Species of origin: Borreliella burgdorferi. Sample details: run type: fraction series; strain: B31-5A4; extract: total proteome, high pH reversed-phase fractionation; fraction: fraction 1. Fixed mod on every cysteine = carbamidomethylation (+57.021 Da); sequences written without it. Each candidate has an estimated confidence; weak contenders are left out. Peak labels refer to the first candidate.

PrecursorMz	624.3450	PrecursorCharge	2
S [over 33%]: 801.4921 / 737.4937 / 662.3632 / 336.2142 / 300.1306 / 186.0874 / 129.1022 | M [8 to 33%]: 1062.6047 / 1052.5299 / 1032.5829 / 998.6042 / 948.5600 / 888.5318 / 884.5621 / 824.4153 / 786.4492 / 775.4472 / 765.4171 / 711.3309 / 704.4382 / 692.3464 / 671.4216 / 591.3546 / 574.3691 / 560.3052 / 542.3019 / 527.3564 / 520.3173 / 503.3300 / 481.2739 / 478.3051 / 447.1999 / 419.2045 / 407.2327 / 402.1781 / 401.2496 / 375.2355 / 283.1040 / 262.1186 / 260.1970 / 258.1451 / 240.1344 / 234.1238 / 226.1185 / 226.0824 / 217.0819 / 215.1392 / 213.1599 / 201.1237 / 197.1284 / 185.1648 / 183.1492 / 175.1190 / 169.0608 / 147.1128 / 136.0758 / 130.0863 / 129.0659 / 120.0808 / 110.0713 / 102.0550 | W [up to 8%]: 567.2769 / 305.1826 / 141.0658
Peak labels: 120.0808 is immonium F | 129.1022 is y1-H2O | 130.0863 is y1-NH3 | 147.1128 is y1 | 169.0608 is b2-NH3 | 186.0874 is b2 | 260.1970 is y2 | 283.1040 is b3-NH3 | 300.1306 is b3 | 401.2496 is y7++ | 407.2327 is y3 | 419.2045 is a4 | 447.1999 is b4 | 520.3173 is y4 | 527.3564 is y5-CH4SO | 542.3019 is int. PIALM(ox) | 591.3546 is y5 | 704.4382 is y6 | 737.4937 is y7-CH4SO | 801.4921 is y7 | 884.5621 is y8-CH4SO | 948.5600 is y8 | 998.6042 is y9-CH4SO | 1062.6047 is y9
Call: GQNFPIALM(ox)IK 99%
Molecular formula: C57H94N14O15S; Monoisotopic mass: 1246.6744 Da; Backbone bonds with an ion: 9 of 10; Measured neutral mass: 1246.675 Da; Order not fixed by the main ion series: G1-Q2